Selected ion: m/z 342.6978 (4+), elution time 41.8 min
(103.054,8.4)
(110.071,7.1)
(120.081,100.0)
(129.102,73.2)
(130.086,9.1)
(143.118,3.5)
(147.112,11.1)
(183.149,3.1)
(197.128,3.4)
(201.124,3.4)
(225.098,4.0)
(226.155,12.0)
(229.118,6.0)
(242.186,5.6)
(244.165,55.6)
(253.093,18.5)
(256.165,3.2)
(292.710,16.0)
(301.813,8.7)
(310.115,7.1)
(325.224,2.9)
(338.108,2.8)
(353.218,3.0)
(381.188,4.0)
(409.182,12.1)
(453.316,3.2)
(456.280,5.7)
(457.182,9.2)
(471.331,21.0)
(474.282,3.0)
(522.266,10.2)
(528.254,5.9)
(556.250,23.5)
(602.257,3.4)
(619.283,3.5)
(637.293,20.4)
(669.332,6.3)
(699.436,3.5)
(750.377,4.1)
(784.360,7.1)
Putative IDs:
1. FDHGVLDIKVPK | 99%
Explained intensity: 84% | Backbone bonds with an ion: 7 of 11 | Protein match: SHSP domain-containing protein (SMACR_09240, A0A8S8ZPG0) | Position in protein: 184-195
Marked peaks:
(103.054,8.4) = unknown
(110.071,7.1) = imm H
(120.081,100.0) = imm F
(129.102,73.2) = y(1)-H2O
(130.086,9.1) = y(1)-NH3
(143.118,3.5) = unknown
(147.112,11.1) = y(1)
(183.149,3.1) = unknown
(197.128,3.4) = VP internal
(201.124,3.4) = LD-CO internal
(225.098,4.0) = DH-CO internal
(226.155,12.0) = y(2)-H2O
(229.118,6.0) = LD internal
(242.186,5.6) = IK internal
(244.165,55.6) = y(2)
(253.093,18.5) = DH internal
(256.165,3.2) = unknown
(292.710,16.0) = y(5) 2+
(301.813,8.7) = unknown
(310.115,7.1) = DHG internal
(325.224,2.9) = y(3)-H2O
(338.108,2.8) = unknown
(353.218,3.0) = unknown
(381.188,4.0) = unknown
(409.182,12.1) = DHGV internal
(453.316,3.2) = y(4)-H2O
(456.280,5.7) = DIKV internal
(457.182,9.2) = b(4)
(471.331,21.0) = y(4)
(474.282,3.0) = unknown
(522.266,10.2) = unknown
(528.254,5.9) = a(5)
(556.250,23.5) = b(5)
(602.257,3.4) = unknown
(619.283,3.5) = unknown
(637.293,20.4) = unknown
(669.332,6.3) = b(6)
(699.436,3.5) = y(6)
(750.377,4.1) = unknown
(784.360,7.1) = b(7)

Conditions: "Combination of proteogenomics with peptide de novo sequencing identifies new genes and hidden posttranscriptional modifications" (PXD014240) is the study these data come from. Organism(s): Sordaria macrospora. Recorded for this sample: strain: R19027 (wild type); genotype: wild type; genome: PRJNA391581; material: mycelium; time: 7 days; medium: BMM liquid medium; method: trypsin digestion, pH 8. Digested with trypsin.